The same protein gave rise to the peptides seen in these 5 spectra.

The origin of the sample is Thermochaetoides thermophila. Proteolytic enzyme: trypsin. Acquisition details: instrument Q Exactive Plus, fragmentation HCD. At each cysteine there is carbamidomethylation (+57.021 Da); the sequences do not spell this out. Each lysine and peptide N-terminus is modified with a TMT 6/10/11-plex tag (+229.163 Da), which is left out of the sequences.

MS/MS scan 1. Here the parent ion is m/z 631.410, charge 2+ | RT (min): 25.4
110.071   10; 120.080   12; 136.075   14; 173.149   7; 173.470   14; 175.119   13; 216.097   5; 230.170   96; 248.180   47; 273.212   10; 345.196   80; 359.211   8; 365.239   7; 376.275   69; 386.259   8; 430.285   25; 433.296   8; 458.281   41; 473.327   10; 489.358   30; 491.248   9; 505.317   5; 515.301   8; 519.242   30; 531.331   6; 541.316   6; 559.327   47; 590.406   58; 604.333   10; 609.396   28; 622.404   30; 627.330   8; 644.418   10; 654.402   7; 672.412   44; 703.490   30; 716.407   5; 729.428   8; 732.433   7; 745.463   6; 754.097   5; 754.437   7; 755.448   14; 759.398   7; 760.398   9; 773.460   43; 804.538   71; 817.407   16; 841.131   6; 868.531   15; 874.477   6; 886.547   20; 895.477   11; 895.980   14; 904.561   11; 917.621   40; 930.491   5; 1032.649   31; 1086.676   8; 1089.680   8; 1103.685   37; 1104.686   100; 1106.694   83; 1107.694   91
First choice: DITLTLK
Conf.: 0.99
Fragment matches:
110.071   10 [unassigned]; 120.080   12 [unassigned]; 136.075   14 [unassigned]; 173.149   7 [unassigned]; 173.470   14 [unassigned]; 175.119   13 [unassigned]; 216.097   5 [unassigned]; 230.170   96 [whole tag]; 248.180   47 [unassigned]; 273.212   10 [unassigned]; 345.196   80 [b1]; 359.211   8 [unassigned]; 365.239   7 [unassigned]; 376.275   69 [y1]; 386.259   8 [unassigned]; 430.285   25 [a2]; 433.296   8 [unassigned]; 458.281   41 [b2]; 473.327   10 [unassigned]; 489.358   30 [y2]; 491.248   9 [unassigned]; 505.317   5 [unassigned]; 515.301   8 [unassigned]; 519.242   30 [unassigned]; 531.331   6 [a3]; 541.316   6 [b3-H2O]; 559.327   47 [b3]; 590.406   58 [y3]; 604.333   10 [unassigned]; 609.396   28 [unassigned]; 622.404   30 [prec-H2O++]; 627.330   8 [unassigned]; 644.418   10 [a4]; 654.402   7 [b4-H2O]; 672.412   44 [b4]; 703.490   30 [y4]; 716.407   5 [unassigned]; 729.428   8 [unassigned]; 732.433   7 [unassigned]; 745.463   6 [a5]; 754.097   5 [unassigned]; 754.437   7 [unassigned]; 755.448   14 [b5-H2O]; 759.398   7 [unassigned]; 760.398   9 [unassigned]; 773.460   43 [b5]; 804.538   71 [y5]; 817.407   16 [unassigned]; 841.131   6 [unassigned]; 868.531   15 [b6-H2O]; 874.477   6 [unassigned]; 886.547   20 [b6]; 895.477   11 [unassigned]; 895.980   14 [unassigned]; 904.561   11 [unassigned]; 917.621   40 [y6]; 930.491   5 [unassigned]; 1032.649   31 [unassigned]; 1086.676   8 [unassigned]; 1089.680   8 [unassigned]; 1103.685   37 [unassigned]; 1104.686   100 [unassigned]; 1106.694   83 [unassigned]; 1107.694   91 [unassigned]

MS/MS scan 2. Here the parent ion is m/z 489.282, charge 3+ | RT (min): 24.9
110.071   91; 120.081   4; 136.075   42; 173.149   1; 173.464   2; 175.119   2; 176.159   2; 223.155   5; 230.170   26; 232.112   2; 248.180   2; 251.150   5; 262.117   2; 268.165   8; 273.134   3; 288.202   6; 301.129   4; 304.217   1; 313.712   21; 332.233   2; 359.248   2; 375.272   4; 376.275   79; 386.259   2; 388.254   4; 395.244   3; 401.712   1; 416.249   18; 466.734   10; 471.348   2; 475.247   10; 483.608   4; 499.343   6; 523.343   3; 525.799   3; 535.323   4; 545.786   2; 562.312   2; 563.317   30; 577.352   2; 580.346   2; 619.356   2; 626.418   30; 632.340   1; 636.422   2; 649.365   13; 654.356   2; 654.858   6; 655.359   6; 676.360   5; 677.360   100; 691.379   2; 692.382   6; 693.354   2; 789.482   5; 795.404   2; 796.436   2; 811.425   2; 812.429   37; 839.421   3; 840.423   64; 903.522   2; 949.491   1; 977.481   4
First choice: WFNYHLK
Conf.: 0.99
Fragment matches:
110.071   91 [imm H]; 120.081   4 [imm F]; 136.075   42 [imm Y]; 173.149   1 [unassigned]; 173.464   2 [unassigned]; 175.119   2 [unassigned]; 176.159   2 [unassigned]; 223.155   5 [HL-CO internal]; 230.170   26 [whole tag]; 232.112   2 [unassigned]; 248.180   2 [unassigned]; 251.150   5 [HL internal]; 262.117   2 [FN internal]; 268.165   8 [unassigned]; 273.134   3 [YH-CO internal]; 288.202   6 [unassigned]; 301.129   4 [YH internal]; 304.217   1 [unassigned]; 313.712   21 [y3++]; 332.233   2 [unassigned]; 359.248   2 [y1-NH3]; 375.272   4 [unassigned]; 376.275   79 [y1]; 386.259   2 [unassigned]; 388.254   4 [a1]; 395.244   3 [y4++]; 401.712   1 [unassigned]; 416.249   18 [b1]; 466.734   10 [unassigned]; 471.348   2 [y2-H2O]; 475.247   10 [unassigned]; 483.608   4 [prec-NH3+++]; 499.343   6 [unassigned]; 523.343   3 [unassigned]; 525.799   3 [y6++]; 535.323   4 [a2]; 545.786   2 [b6++]; 562.312   2 [unassigned]; 563.317   30 [b2]; 577.352   2 [unassigned]; 580.346   2 [unassigned]; 619.356   2 [unassigned]; 626.418   30 [y3]; 632.340   1 [unassigned]; 636.422   2 [unassigned]; 649.365   13 [a3]; 654.356   2 [unassigned]; 654.858   6 [unassigned]; 655.359   6 [unassigned]; 676.360   5 [unassigned]; 677.360   100 [b3]; 691.379   2 [unassigned]; 692.382   6 [unassigned]; 693.354   2 [unassigned]; 789.482   5 [y4]; 795.404   2 [unassigned]; 796.436   2 [unassigned]; 811.425   2 [unassigned]; 812.429   37 [a4]; 839.421   3 [unassigned]; 840.423   64 [b4]; 903.522   2 [y5]; 949.491   1 [a5]; 977.481   4 [b5]

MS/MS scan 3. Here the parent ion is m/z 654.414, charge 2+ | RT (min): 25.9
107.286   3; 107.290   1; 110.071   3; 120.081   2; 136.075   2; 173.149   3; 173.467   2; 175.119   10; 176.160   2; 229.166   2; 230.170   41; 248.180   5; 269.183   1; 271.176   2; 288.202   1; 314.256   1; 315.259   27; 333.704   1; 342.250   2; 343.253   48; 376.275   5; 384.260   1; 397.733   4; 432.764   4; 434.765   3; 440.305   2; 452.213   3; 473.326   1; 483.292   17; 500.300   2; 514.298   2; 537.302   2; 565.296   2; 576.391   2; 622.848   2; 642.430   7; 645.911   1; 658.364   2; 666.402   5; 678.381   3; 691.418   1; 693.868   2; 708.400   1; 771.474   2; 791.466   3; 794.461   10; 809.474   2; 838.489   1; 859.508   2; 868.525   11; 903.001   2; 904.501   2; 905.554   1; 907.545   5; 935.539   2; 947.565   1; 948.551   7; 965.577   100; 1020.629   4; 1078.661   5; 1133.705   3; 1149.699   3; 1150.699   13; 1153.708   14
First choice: LPPEQILLR
Conf.: 0.99
Fragment matches:
107.286   3 [unassigned]; 107.290   1 [unassigned]; 110.071   3 [unassigned]; 120.081   2 [unassigned]; 136.075   2 [unassigned]; 173.149   3 [unassigned]; 173.467   2 [unassigned]; 175.119   10 [y1]; 176.160   2 [unassigned]; 229.166   2 [unassigned]; 230.170   41 [whole tag]; 248.180   5 [unassigned]; 269.183   1 [unassigned]; 271.176   2 [y2-NH3]; 288.202   1 [y2]; 314.256   1 [unassigned]; 315.259   27 [a1]; 333.704   1 [unassigned]; 342.250   2 [unassigned]; 343.253   48 [b1]; 376.275   5 [unassigned]; 384.260   1 [y3-NH3]; 397.733   4 [unassigned]; 432.764   4 [unassigned]; 434.765   3 [y7++]; 440.305   2 [b2]; 452.213   3 [PPEQ internal]; 473.326   1 [unassigned]; 483.292   17 [y8++]; 500.300   2 [unassigned]; 514.298   2 [unassigned]; 537.302   2 [unassigned]; 565.296   2 [PPEQI internal]; 576.391   2 [unassigned]; 622.848   2 [unassigned]; 642.430   7 [y5]; 645.911   1 [unassigned]; 658.364   2 [unassigned]; 666.402   5 [b4]; 678.381   3 [PPEQIL internal]; 691.418   1 [unassigned]; 693.868   2 [unassigned]; 708.400   1 [unassigned]; 771.474   2 [y6]; 791.466   3 [unassigned]; 794.461   10 [b5]; 809.474   2 [unassigned]; 838.489   1 [unassigned]; 859.508   2 [unassigned]; 868.525   11 [y7]; 903.001   2 [unassigned]; 904.501   2 [unassigned]; 905.554   1 [unassigned]; 907.545   5 [b6]; 935.539   2 [unassigned]; 947.565   1 [y8-H2O]; 948.551   7 [y8-NH3]; 965.577   100 [y8]; 1020.629   4 [b7]; 1078.661   5 [unassigned]; 1133.705   3 [b8]; 1149.699   3 [unassigned]; 1150.699   13 [unassigned]; 1153.708   14 [unassigned]

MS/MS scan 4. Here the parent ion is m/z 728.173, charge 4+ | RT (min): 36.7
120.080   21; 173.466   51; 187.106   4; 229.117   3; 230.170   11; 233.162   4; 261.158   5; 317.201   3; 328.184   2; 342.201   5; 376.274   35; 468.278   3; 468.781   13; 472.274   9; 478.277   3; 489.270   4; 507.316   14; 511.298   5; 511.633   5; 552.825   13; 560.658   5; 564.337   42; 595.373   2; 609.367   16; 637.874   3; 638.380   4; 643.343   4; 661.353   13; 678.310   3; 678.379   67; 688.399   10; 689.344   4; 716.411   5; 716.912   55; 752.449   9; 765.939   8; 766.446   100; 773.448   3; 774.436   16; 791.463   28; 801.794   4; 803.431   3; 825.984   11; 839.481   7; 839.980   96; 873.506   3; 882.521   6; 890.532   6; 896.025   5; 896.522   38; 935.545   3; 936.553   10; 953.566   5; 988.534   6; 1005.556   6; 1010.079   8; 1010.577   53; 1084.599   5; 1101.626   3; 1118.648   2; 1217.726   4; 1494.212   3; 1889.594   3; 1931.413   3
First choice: SFKDPAIGTGVFLLDVLNGMK
Conf.: 0.99
Fragment matches:
120.080   21 [imm F]; 173.466   51 [unassigned]; 187.106   4 [unassigned]; 229.117   3 [LD internal]; 230.170   11 [whole tag]; 233.162   4 [FL-CO internal]; 261.158   5 [FL internal]; 317.201   3 [b1]; 328.184   2 [LDV internal]; 342.201   5 [LLD internal]; 376.274   35 [y1]; 468.278   3 [unassigned]; 468.781   13 [b4++]; 472.274   9 [unassigned]; 478.277   3 [unassigned]; 489.270   4 [FLLD internal]; 507.316   14 [y2]; 511.298   5 [unassigned]; 511.633   5 [unassigned]; 552.825   13 [b6++]; 560.658   5 [unassigned]; 564.337   42 [y3]; 595.373   2 [unassigned]; 609.367   16 [b7++]; 637.874   3 [b8++]; 638.380   4 [b8++ isotope]; 643.343   4 [unassigned]; 661.353   13 [y4-NH3]; 678.310   3 [unassigned]; 678.379   67 [y4]; 688.399   10 [b9++]; 689.344   4 [unassigned]; 716.411   5 [unassigned]; 716.912   55 [b10++]; 752.449   9 [unassigned]; 765.939   8 [unassigned]; 766.446   100 [b11++]; 773.448   3 [unassigned]; 774.436   16 [y5-NH3]; 791.463   28 [y5]; 801.794   4 [unassigned]; 803.431   3 [unassigned]; 825.984   11 [unassigned]; 839.481   7 [unassigned]; 839.980   96 [b12++]; 873.506   3 [y6-NH3]; 882.521   6 [unassigned]; 890.532   6 [y6]; 896.025   5 [unassigned]; 896.522   38 [b13++]; 935.545   3 [unassigned]; 936.553   10 [b4]; 953.566   5 [unassigned]; 988.534   6 [y7-NH3]; 1005.556   6 [y7]; 1010.079   8 [unassigned]; 1010.577   53 [b15++]; 1084.599   5 [unassigned]; 1101.626   3 [unassigned]; 1118.648   2 [y8]; 1217.726   4 [b7]; 1494.212   3 [unassigned]; 1889.594   3 [unassigned]; 1931.413   3 [unassigned]

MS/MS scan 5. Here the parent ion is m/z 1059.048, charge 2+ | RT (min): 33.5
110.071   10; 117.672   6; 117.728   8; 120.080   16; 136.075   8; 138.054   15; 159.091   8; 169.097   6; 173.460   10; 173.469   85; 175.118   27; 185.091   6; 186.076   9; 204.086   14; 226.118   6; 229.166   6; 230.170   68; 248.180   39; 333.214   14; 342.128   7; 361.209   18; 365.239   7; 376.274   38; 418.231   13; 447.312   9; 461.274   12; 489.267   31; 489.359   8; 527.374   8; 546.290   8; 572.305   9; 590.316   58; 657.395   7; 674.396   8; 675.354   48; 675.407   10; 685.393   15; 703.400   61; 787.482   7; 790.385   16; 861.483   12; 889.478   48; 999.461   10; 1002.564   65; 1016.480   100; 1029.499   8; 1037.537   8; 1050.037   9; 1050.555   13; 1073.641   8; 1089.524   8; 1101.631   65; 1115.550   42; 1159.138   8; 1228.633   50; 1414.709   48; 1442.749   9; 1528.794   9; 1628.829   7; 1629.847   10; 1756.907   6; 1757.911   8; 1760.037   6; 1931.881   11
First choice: MGATIWLVPEDICQVR
Conf.: 0.90
Fragment matches:
110.071   10 [unassigned]; 117.672   6 [unassigned]; 117.728   8 [unassigned]; 120.080   16 [unassigned]; 136.075   8 [unassigned]; 138.054   15 [unassigned]; 159.091   8 [imm W]; 169.097   6 [unassigned]; 173.460   10 [unassigned]; 173.469   85 [unassigned]; 175.118   27 [y1]; 185.091   6 [unassigned]; 186.076   9 [unassigned]; 204.086   14 [unassigned]; 226.118   6 [unassigned]; 229.166   6 [unassigned]; 230.170   68 [whole tag]; 248.180   39 [unassigned]; 333.214   14 [a1]; 342.128   7 [PED internal]; 361.209   18 [b1]; 365.239   7 [unassigned]; 376.274   38 [unassigned]; 418.231   13 [b2]; 447.312   9 [unassigned]; 461.274   12 [a3]; 489.267   31 [b3]; 489.359   8 [unassigned]; 527.374   8 [unassigned]; 546.290   8 [unassigned]; 572.305   9 [b4-H2O]; 590.316   58 [b4]; 657.395   7 [unassigned]; 674.396   8 [unassigned]; 675.354   48 [y5]; 675.407   10 [a5]; 685.393   15 [b5-H2O]; 703.400   61 [b5]; 787.482   7 [unassigned]; 790.385   16 [y6]; 861.483   12 [a6]; 889.478   48 [b6]; 999.461   10 [y8-NH3]; 1002.564   65 [b7]; 1016.480   100 [y8]; 1029.499   8 [unassigned]; 1037.537   8 [unassigned]; 1050.037   9 [unassigned]; 1050.555   13 [unassigned]; 1073.641   8 [a8]; 1089.524   8 [unassigned]; 1101.631   65 [b8]; 1115.550   42 [y9]; 1159.138   8 [unassigned]; 1228.633   50 [y10]; 1414.709   48 [y11]; 1442.749   9 [b11]; 1528.794   9 [unassigned]; 1628.829   7 [y13]; 1629.847   10 [unassigned]; 1756.907   6 [y15]; 1757.911   8 [y15 isotope]; 1760.037   6 [unassigned]; 1931.881   11 [unassigned]

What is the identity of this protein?
Fimbrin (CTHT_0045270, G0S9B9, Chaetomium thermophilum).

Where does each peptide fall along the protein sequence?
LPPEQILLR (288-296), WFNYHLK (297-303), DITLTLK (522-528), SFKDPAIGTGVFLLDVLNGMK (563-583), MGATIWLVPEDICQVR (615-630).

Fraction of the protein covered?
A total of 60 of 651 residues (9%).